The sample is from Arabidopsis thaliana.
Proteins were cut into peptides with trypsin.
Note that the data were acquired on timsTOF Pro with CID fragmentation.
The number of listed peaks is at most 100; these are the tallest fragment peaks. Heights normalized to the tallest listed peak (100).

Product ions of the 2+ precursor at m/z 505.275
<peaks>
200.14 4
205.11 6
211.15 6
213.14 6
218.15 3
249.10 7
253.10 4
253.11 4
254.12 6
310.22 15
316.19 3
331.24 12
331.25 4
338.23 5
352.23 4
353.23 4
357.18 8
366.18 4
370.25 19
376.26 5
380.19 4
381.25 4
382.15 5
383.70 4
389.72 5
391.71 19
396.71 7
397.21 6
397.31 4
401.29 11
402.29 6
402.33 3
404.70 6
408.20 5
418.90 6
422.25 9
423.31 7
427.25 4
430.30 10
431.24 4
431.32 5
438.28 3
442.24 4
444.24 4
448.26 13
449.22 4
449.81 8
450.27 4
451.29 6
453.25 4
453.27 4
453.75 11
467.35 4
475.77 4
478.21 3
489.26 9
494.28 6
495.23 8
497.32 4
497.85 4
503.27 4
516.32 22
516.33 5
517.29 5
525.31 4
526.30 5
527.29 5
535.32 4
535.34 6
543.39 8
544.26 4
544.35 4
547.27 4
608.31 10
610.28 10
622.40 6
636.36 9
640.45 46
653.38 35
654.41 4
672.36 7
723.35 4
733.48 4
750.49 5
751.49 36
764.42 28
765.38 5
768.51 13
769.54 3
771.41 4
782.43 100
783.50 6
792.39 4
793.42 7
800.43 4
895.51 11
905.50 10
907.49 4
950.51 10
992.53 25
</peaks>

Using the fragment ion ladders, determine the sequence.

The neutral mass of the precursor (m/z 505.275, 2+) is 1008.535 Da.

With water plus a proton (19.018) as the starting point, the y ladder from the C-terminus reads:
y? 401.29: +382.27 = a gap, not read here
y? 516.32: +115.03 = D
y? 653.38: +137.06 = H
y? 782.43: +129.05 = E
y? 895.51: +113.08 = L/I
End of the y ladder to MH+: 114.03 = N

So far the sequence reads NLEHD<382.27>, with masses in place of the unread parts. Mass does not tell L from I, so L stands for either.

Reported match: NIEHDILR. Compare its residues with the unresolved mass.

ILR weighs 382.269, for the gap of 382.27.
Total: 1008.535 Da calculated, 1008.535 Da from the precursor.

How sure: 99%
Peak assignments: 782.43 is y6, 653.38 is y5, 764.42 is y6-H2O, 516.32 is y4, 391.71 is y6++, 448.26 is y7++, 895.51 is y7, 401.29 is y3, 636.36 is y5-NH3, 357.18 is b3, 495.23 is int IEHD, 366.18 is int HDI, 200.14 is a2